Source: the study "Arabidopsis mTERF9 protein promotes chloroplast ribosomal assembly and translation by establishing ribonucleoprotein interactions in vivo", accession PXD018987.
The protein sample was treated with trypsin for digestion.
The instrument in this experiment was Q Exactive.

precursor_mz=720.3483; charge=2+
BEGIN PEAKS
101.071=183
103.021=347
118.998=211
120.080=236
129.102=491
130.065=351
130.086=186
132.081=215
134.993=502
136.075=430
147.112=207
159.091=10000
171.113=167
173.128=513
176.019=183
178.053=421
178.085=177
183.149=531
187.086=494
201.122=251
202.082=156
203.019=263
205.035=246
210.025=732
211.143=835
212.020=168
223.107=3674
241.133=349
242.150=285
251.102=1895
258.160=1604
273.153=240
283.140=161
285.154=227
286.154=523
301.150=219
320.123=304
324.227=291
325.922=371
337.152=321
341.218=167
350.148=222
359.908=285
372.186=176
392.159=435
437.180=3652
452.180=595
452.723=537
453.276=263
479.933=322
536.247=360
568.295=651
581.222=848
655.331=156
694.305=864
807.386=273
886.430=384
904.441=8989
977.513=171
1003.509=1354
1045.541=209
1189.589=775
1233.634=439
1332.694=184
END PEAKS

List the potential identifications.
SYWVPLIEDSCK
Reliability: 99%

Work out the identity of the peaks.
{"159.091": "imm(W)", "904.441": "y8", "223.107": "a2", "437.180": "b3", "251.102": "b2", "258.160": "internal-WV-CO", "1003.509": "y9", "694.305": "y6", "581.222": "y5", "211.143": "internal-PL", "1189.589": "y10", "568.295": "internal-PLIED", "452.180": "y4", "452.723": "y8(2+)", "183.149": "internal-PL-CO", "286.154": "internal-WV", "129.102": "y1-H2O", "136.075": "imm(Y)", "886.430": "y8-H2O", "536.247": "b4", "337.152": "y3", "320.123": "y3-NH3", "324.227": "internal-PLI", "807.386": "y7", "350.148": "internal-YW", "147.112": "y1", "130.086": "y1-NH3", "655.331": "internal-PLIEDS"}